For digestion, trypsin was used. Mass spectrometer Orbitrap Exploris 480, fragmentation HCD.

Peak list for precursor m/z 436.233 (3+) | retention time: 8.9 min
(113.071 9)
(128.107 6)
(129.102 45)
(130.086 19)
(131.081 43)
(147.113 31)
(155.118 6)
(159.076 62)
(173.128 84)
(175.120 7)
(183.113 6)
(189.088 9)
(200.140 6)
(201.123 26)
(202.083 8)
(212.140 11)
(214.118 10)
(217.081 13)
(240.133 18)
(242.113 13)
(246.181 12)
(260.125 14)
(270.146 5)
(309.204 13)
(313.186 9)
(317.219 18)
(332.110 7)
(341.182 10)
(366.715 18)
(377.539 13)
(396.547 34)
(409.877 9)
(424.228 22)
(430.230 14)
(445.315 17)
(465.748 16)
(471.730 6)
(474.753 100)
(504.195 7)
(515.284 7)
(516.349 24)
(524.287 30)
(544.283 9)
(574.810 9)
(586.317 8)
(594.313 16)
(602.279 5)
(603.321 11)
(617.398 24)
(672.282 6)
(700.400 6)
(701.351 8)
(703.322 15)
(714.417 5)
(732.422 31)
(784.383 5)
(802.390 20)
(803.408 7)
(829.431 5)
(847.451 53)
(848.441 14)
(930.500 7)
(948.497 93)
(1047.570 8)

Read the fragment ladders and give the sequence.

Precursor: m/z 436.233; charge: 3+; neutral mass: 1305.677 Da.

y ions: C-terminus first, starting mass water plus a proton (19.018):
y1 147.113: +128.095 = K
y2 246.181: +99.068 = V
y3 317.219: +71.038 = A
y4 445.315: +128.096 = K
y5 516.349: +71.034 = A
y6 617.398: +101.049 = T
y7 732.422: +115.024 = D
y8 847.451: +115.029 = D
y9 948.497: +101.046 = T
y10 1047.570: +99.073 = V
Delta (MH+ - last y): 259.11 = a gap, perhaps C + R, or M + Q

We read the b series from the N-terminus, starting from a proton (1.007):
b2 159.076: +158.069 = a gap, perhaps A + S, or G + T
b3 260.125: +101.049 = T

Putting the steps together: [gap 158.069]TVTDDTAKAVK. This is not a full sequence.

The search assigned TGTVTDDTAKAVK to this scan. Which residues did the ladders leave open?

- TG: calculated 158.069, observed 158.069
Total: 1305.678 Da calculated, 1305.677 Da from the precursor.

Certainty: 99%
Annotated peaks: y1 = 147.11, y2 = 246.18, y3 = 317.22, y4 = 445.32, y5 = 516.35, y6 = 617.40, y6²⁺ = 309.20, y7 = 732.42, y7²⁺ = 366.72, y8 = 847.45, y8²⁺ = 424.23, y9 = 948.50, y9²⁺ = 474.75, y10 = 1047.57, y10²⁺ = 524.29, y11²⁺ = 574.81, y12²⁺ = 603.32, b2 = 159.08, b3 = 260.13, y1-H2O = 129.10, y1-NH3 = 130.09, y7-H2O = 714.42, y9-H2O²⁺ = 465.75, y10-H2O²⁺ = 515.28, y12-H2O²⁺ = 594.31, b3-H2O = 242.11, b4-H2O = 341.18, b7-H2O = 672.28, a2 = 131.08, precursor-H2O³⁺ = 430.23, internal-TV-CO = 173.13, internal-TV-H2O = 183.11, internal-TD-CO = 189.09, internal-AK = 200.14, internal-TV = 201.12, internal-TD = 217.08, internal-TDD = 332.11